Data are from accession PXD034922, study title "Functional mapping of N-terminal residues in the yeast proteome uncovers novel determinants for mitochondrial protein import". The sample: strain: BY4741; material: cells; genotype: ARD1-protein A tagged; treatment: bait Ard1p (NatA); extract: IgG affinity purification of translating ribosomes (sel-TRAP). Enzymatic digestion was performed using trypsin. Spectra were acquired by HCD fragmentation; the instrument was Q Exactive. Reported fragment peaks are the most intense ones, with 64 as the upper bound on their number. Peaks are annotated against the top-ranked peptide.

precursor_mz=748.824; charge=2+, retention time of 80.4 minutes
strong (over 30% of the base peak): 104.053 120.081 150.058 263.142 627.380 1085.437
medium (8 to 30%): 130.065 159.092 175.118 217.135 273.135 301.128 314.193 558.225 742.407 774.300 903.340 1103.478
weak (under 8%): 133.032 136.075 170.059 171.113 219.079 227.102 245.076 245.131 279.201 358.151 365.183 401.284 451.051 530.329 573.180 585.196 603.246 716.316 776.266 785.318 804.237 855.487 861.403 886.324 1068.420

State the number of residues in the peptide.
13 residues.

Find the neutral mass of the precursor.
It comes to 1495.633 Da, via (m/z − 1.00728) × 2.

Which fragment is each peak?
imm(M)	104.05
y1	150.06
imm(W)	159.09
internal SM	219.08
internal DE	245.08
y2-H2O	245.13
y2	263.14
a2	273.14
b2	301.13
b3	358.15
b5	558.23
b7	774.30
b8-NH3	886.32
b8	903.34
b10-H2O	1085.44
b10	1103.48

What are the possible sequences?
NWGAETDELSMIM
Confidence in the match: 99%
Alternatives: none